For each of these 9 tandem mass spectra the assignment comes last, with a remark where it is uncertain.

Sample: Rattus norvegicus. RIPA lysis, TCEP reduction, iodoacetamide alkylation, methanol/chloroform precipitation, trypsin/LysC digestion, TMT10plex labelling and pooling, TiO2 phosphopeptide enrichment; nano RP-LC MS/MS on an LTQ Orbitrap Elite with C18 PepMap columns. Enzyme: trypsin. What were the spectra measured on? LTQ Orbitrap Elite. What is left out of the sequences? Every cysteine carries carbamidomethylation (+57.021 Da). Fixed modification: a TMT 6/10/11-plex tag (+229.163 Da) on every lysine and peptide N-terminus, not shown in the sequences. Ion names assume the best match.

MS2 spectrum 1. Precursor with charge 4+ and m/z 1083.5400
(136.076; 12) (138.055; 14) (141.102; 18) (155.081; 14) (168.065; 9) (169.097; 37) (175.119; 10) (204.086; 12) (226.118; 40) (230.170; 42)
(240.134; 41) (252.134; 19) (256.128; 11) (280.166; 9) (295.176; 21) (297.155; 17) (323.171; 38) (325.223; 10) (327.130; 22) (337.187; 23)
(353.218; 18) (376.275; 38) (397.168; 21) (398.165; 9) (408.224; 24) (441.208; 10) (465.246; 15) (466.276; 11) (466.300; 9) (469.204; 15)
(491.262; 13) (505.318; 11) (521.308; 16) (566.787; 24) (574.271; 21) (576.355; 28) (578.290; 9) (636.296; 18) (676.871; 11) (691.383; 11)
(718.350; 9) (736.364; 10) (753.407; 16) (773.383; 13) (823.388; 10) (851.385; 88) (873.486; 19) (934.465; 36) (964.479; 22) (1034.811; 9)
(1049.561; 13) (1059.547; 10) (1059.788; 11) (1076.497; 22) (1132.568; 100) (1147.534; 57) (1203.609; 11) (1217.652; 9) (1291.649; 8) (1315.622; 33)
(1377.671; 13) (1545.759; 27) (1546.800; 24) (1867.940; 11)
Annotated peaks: 376.275: y1, 505.318: y2, 353.218: y4++, 1049.561: y8, 1132.568: b8, 295.176: y3-NH3++, 1147.534: y21-H2O++, 230.170: whole tag
Candidates, best first:
1) TSNQEVPFDVPELWFGDDRSSLSSSSPSAGDTVTEK via the M+1 peak	0.45
2) EQQEM(+15.99)QQMYDMIMQHKRAMQDMQLLWEK	0.20

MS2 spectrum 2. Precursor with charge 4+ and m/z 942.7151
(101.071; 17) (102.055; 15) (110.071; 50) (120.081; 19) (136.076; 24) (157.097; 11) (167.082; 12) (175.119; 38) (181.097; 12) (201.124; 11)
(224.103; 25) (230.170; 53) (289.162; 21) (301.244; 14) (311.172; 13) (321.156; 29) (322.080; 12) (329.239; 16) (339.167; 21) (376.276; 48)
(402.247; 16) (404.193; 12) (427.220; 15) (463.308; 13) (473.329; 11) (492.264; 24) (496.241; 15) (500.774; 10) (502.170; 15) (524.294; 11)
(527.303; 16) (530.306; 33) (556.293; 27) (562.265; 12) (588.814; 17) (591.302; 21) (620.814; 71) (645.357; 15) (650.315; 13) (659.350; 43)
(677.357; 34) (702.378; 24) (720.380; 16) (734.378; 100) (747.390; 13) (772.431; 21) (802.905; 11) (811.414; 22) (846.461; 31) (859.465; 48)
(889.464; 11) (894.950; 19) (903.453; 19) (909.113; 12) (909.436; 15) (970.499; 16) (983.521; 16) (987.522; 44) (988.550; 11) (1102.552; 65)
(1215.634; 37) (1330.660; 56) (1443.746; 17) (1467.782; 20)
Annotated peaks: 175.119: y1, 289.162: y2, 402.247: y3, 530.306: y4, 659.350: y5, 772.431: y6, 859.465: y7, 987.522: y8, 1102.552: y9, 1215.634: y10, 1330.660: y11, 1443.746: y12, 329.239: b1, 591.302: b3, 747.390: b5, 846.461: b6, 983.521: b7, 492.264: b7++, 556.293: b8++, 620.814: b9++, 677.357: b10++, 734.378: b11++, 811.414: b13++, 970.499: y8-NH3, 527.303: b3-CH4SO, 802.905: b13-NH3++, 301.244: a1, 157.097: int. GV, 201.124: int. SI, 322.080: int. GPS(+79.97), 339.167: int. PGSP, 427.220: int. PTLD, 101.071: imm. Q, 102.055: imm. E, 110.071: imm. H, 230.170: whole tag
Candidates, best first:
1) VM(+15.99)N(+0.98)GVVHQELNPGPS(+79.97)PGSPTLDIDQSIEQLNR	0.90
Elemental formula: C154[13C]4H257N43[15N]O58PS | Calculated mass: 3766.8076 Da | Cleavages seen: 22 of 31

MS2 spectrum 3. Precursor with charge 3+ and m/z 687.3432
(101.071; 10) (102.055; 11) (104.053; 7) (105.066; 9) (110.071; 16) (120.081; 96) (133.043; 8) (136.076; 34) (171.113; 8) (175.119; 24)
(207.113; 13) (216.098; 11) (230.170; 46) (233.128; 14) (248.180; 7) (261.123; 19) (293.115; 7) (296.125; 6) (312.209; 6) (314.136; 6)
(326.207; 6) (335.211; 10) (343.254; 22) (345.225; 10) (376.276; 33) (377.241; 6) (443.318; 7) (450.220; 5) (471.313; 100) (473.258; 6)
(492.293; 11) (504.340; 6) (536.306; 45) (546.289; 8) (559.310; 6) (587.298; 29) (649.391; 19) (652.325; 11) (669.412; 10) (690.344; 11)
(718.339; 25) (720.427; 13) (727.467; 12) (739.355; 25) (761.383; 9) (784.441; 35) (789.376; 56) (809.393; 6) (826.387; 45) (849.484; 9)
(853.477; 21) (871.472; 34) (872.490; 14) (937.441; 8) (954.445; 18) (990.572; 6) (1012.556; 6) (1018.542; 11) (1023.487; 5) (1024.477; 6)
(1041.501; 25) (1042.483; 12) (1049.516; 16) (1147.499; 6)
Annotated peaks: 175.119: y1, 345.225: y3, 492.293: y4, 652.325: y5, 739.355: y6, 826.387: y7, 954.445: y8, 343.254: b1, 471.313: b2, 669.412: b4, 784.441: b5, 871.472: b6, 1018.542: b7, 443.318: a2, 171.113: int. GL, 216.098: int. SQ, 296.125: int. PTD-H2O, 314.136: int. PTD, 101.071: imm. Q, 120.081: imm. F, 133.043: imm. C(cam), 230.170: whole tag
Candidates, best first:
1) LQPTDSFSQSSCFGLR via the M+1 peak	0.99
Elemental formula: C86[13C]4H140N23[15N]O29S | Calculated mass: 2058.0043 Da | Cleavages seen: 13 of 15 | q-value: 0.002

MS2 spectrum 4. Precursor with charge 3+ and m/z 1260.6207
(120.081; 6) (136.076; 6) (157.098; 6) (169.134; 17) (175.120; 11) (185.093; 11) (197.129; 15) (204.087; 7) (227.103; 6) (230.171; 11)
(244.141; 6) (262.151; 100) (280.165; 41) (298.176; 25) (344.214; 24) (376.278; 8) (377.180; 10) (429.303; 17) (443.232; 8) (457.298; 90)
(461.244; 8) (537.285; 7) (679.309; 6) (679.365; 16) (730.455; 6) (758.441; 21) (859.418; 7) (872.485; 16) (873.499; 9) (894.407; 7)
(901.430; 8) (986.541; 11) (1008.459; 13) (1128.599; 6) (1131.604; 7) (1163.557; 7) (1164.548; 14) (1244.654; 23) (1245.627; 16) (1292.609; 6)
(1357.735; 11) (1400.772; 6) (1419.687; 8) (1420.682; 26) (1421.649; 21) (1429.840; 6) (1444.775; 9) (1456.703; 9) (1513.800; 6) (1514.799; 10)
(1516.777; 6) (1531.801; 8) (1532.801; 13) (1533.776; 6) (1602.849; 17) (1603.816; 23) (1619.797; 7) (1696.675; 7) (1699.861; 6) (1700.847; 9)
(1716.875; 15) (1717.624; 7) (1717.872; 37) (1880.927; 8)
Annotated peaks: 175.120: y1, 262.151: y2, 377.180: y3, 679.309: y7, 859.418: y18++, 344.214: b1, 457.298: b2, 758.441: b5, 872.485: b6, 986.541: b7, 1699.861: b15, 244.141: y2-H2O, 429.303: a2, 280.165: int. PVT-H2O, 298.176: int. PVT, 461.244: int. PVTY, 120.081: imm. F, 136.076: imm. Y, 230.171: whole tag
Candidates, best first:
1) NIPGFNNSGNISSAPVTYPSIGAQGVNNTASGSN(+0.98)SR	0.90
Elemental formula: C156[13C]4H252N47[15N]O58 | Calculated mass: 3778.8350 Da | Cleavages seen: 11 of 35 | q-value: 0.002

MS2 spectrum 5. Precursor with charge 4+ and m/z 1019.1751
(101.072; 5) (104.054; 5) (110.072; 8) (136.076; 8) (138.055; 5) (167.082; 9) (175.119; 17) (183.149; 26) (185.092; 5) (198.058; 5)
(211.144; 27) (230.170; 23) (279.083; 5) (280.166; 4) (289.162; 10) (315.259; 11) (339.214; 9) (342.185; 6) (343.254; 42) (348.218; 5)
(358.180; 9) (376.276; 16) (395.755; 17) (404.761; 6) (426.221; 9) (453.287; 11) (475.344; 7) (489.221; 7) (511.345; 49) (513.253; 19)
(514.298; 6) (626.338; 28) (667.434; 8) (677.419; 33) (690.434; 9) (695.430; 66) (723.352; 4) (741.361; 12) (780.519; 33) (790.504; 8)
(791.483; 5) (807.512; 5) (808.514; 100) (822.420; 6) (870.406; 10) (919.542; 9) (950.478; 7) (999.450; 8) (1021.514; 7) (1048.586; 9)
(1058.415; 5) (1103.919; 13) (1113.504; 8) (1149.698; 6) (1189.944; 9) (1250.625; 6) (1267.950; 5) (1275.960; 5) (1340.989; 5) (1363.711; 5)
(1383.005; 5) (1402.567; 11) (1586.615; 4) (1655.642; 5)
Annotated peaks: 175.119: y1, 289.162: y2, 426.221: y3, 513.253: y4, 626.338: y5, 741.361: y6, 870.406: y7, 999.450: y8, 1402.567: y11, 343.254: b1, 511.345: b3, 695.430: b5, 808.514: b6, 1149.698: b9, 723.352: y6-H2O, 1586.615: y13-H3PO4, 1103.919: y18-H3PO4++, 1189.944: y20-H3PO4++, 677.419: b5-H2O, 790.504: b6-H2O, 315.259: a1, 667.434: a5, 780.519: a6, 167.082: int. PS-H2O, 183.149: int. LP-CO, 185.092: int. PS, 211.144: int. LP, 279.083: int. MM(+15.99), 342.185: int. PLM, 489.221: int. PLMM(+15.99), 104.054: imm. M, 110.072: imm. H, 230.170: whole tag
Candidates, best first:
1) LPAPSLPLMM(+15.99)EGNGN(+0.98)GHEHCS(+79.97)DCENEEDISHNR via the M+1 peak	0.75
2) LPAPSLPLMM(+15.99)EGN(+0.98)GNGHEHCS(+79.97)DCENEEDISHNR via the M+1 peak	0.10

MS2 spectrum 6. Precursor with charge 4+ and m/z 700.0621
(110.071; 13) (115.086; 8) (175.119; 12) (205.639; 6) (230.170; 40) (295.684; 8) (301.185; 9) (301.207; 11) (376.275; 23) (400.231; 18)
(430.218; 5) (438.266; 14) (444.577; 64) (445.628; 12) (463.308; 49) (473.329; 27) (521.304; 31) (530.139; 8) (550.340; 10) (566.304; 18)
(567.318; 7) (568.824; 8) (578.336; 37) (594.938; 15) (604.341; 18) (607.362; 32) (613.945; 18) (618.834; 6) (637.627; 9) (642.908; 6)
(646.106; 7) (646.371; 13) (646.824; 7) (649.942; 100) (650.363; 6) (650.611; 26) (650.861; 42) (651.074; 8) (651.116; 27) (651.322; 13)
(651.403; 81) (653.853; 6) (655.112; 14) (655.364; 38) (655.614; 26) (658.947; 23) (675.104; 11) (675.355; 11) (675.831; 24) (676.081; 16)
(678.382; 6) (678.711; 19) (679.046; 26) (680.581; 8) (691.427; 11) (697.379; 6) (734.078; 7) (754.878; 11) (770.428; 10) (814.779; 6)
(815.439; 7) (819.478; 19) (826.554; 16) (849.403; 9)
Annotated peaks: 376.275: y1, 463.308: y2, 578.336: y3, 819.478: y6, 301.207: b1, 438.266: b2, 521.304: b3-H3PO4, 110.071: imm. H, 230.170: whole tag
Candidates, best first:
1) AHT(+79.97)PS(+79.97)GDEQEREHN(+0.98)GALDSK	0.75
2) AHT(+79.97)PS(+79.97)GDEQEREHNGALDSK via the M+1 peak	0.10

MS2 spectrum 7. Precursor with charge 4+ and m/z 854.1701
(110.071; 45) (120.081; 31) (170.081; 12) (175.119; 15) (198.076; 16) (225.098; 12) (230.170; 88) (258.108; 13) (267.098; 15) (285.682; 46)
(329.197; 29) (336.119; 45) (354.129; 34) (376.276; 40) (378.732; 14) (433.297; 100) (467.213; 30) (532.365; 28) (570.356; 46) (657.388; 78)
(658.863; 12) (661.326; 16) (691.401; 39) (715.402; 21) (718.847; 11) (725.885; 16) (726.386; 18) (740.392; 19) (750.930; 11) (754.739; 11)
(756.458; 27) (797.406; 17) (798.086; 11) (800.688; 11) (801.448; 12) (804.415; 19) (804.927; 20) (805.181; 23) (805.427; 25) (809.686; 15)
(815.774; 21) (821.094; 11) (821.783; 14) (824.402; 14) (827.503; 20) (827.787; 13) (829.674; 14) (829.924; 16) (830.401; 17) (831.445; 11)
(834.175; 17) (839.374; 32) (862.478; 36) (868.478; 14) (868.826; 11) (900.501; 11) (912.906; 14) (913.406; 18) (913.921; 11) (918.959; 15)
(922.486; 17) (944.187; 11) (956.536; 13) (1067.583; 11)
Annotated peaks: 376.276: y1, 433.297: y2, 570.356: y3, 285.682: y3++, 657.388: y4, 329.197: y4++, 756.458: y5, 378.732: y5++, 956.536: y7, 830.401: y18+++, 740.392: b9-H3PO4++, 110.071: imm. H, 120.081: imm. F, 230.170: whole tag
Candidates, best first:
1) RINSS(+79.97)GKES(+79.97)PGSSEFFQEAVSHGK via the M+1 peak	0.45
2) RINS(+79.97)SGKES(+79.97)PGSSEFFQEAVSHGK via the M+1 peak	0.25
3) RINS(+79.97)S(+79.97)GKESPGSSEFFQEAVSHGK via the M+1 peak	0.05

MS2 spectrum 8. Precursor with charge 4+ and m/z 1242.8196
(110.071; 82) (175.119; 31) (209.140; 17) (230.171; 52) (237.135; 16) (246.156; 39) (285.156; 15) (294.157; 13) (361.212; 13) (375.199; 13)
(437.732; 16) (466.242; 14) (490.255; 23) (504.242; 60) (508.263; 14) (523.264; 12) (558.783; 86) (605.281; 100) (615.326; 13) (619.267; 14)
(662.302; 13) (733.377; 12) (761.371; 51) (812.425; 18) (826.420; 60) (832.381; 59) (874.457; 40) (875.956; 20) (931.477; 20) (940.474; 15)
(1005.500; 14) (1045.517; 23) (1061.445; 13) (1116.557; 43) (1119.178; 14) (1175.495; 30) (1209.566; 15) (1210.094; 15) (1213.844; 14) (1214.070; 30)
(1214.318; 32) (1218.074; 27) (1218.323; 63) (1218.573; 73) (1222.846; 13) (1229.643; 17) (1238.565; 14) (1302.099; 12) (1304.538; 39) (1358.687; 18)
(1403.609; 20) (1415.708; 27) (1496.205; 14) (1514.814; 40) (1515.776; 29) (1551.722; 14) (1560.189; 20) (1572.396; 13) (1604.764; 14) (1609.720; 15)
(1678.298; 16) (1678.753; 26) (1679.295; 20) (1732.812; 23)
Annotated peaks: 175.119: y1, 246.156: y2, 375.199: y3, 504.242: y4, 619.267: y5, 832.381: y7, 1061.445: y9, 1175.495: y10, 1304.538: y11, 1403.609: y12, 361.212: b1, 490.255: b2, 605.281: b3, 662.302: b4, 761.371: b5, 874.457: b6, 931.477: b7, 1045.517: b8, 1116.557: b9, 1229.643: b10, 1358.687: b11, 1415.708: b12, 826.420: b14++, 875.956: b15++, 940.474: b16++, 1496.205: b23++, 1302.099: y21-H3PO4++, 1560.189: y25-H3PO4++, 1551.722: b24-H2O++, 1609.720: b25-NH3++, 733.377: a5, 1218.074: precursor-H3PO4++++, 209.140: int. VH-CO, 237.135: int. VH, 285.156: int. LGN, 294.157: int. GVH, 110.071: imm. H, 230.171: whole tag, 1218.323: precursor-H3PO4++++ iso1, 1218.573: precursor-H3PO4++++ iso2
Candidates, best first:
1) MEN(+0.98)GVLGNALEGVHVEEEEGEKT(+79.97)EDESLVENNDNVDEEAR via the M+1 peak	0.90
Elemental formula: C195[13C]8H323N52[15N]2O86PS | Calculated mass: 4966.2229 Da | Cleavages seen: 26 of 39

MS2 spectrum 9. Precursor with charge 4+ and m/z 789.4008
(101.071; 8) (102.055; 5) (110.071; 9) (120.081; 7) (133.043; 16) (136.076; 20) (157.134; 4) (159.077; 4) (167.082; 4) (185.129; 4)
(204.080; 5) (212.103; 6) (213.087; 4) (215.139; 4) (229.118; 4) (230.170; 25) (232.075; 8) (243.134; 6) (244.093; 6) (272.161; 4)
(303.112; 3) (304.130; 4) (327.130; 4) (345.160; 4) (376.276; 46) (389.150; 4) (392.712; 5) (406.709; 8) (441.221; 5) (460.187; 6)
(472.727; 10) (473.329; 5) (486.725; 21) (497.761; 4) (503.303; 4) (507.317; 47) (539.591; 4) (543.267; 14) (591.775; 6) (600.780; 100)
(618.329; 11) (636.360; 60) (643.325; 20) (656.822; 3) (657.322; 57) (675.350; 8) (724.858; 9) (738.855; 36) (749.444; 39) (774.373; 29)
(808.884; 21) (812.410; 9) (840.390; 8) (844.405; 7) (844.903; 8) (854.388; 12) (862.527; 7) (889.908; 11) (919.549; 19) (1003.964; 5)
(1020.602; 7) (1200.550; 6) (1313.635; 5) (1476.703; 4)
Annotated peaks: 376.276: y1, 507.317: y2, 636.360: y3, 749.444: y4, 862.527: y5, 919.549: y6, 1020.602: y7, 503.303: b3, 618.329: b4, 675.350: b5, 812.410: b6, 406.709: b6++, 486.725: b7++, 543.267: b8++, 1200.550: b9, 600.780: b9++, 1313.635: b10, 657.322: b10++, 1476.703: b11, 738.855: b11++, 774.373: b12++, 854.388: b13++, 889.908: b14++, 1003.964: b16++, 591.775: b9-H2O++, 157.134: int. AL-CO, 159.077: int. TG, 185.129: int. AL, 204.080: int. AC-CO, 215.139: int. LE-CO, 229.118: int. ID, 232.075: int. AC, 243.134: int. LE, 244.093: int. DQ, 272.161: int. TGL, 303.112: int. ACA, 345.160: int. CAL, 389.150: int. CID, 460.187: int. CALD, 101.071: imm. Q, 102.055: imm. E, 110.071: imm. H, 133.043: imm. C(cam), 136.076: imm. Y, 230.170: whole tag
Candidates, best first:
1) TATN(+0.98)GHCIDIYACALDQTGLLEMK	0.99
Elemental formula: C129[13C]8H222N32[15N]2O44S3 | Calculated mass: 3153.5550 Da | Cleavages seen: 20 of 23 | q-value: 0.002